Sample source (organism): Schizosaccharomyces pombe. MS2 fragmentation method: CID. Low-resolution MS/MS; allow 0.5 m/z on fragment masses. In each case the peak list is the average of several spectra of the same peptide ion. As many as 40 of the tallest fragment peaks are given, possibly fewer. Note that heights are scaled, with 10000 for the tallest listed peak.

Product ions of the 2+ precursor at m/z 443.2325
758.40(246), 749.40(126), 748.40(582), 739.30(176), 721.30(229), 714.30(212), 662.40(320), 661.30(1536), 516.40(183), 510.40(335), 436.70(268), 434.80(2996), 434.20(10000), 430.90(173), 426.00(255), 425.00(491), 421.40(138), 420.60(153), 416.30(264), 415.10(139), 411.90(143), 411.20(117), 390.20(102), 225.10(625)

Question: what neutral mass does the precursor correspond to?
The calculation (m/z − 1.00728) × 2 returns 884.450 Da.

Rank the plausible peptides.
HSPQFAAK
Confidence: 0.98

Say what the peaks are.
m/z 225.10: b2
m/z 434.20: precursor-H2O++
m/z 661.30: y6
m/z 662.40: y6 13C
m/z 721.30: b7-H2O
m/z 748.40: y7
m/z 749.40: y7 13C

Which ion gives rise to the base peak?
Peak at m/z 434.20, assigned precursor-H2O++: the whole peptide after loss of water.